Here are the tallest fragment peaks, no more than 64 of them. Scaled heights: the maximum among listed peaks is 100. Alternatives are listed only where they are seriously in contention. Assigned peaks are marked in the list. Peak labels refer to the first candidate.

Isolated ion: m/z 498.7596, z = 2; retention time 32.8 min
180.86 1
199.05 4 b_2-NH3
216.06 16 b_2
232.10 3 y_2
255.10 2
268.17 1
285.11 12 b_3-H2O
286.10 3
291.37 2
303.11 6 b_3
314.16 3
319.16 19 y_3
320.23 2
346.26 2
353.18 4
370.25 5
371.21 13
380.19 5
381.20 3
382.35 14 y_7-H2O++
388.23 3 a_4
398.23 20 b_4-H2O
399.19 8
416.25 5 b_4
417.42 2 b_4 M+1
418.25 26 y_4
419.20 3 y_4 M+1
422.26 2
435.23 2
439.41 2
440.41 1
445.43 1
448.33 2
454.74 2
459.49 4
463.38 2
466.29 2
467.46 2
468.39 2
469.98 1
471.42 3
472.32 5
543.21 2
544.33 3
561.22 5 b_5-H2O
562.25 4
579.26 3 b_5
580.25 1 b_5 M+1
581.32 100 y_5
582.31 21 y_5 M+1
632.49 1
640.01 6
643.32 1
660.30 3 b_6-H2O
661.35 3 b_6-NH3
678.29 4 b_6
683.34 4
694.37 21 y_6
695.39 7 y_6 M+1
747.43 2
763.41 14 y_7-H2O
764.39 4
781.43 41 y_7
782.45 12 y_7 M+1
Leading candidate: TNSIYVSGR
Est. probability: 0.99
Other candidates: none found
Modifications: none
Molecular formula: C42H69N13O15
Calculated monoisotopic mass: 995.5036 Da
Intensity explained: 76%
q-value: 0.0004
Species: Mesomycoplasma hyopneumoniae
Residues the ladder does not order: T1-N2, G8-R9

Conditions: Organisms in this study: Mesomycoplasma hyopneumoniae 232 and Mycoplasma feriruminatoris. Experimental condition: strain: 232; material: cells; medium: Hayflick medium without glucose with 0.5% sodium pyruvate; time: 48 h growth. Enzyme used for proteolysis: trypsin. The measurements used LTQ Orbitrap Velos as the mass spectrometer and CID for fragmentation. The fragment scans are low resolution (about ±0.5 m/z).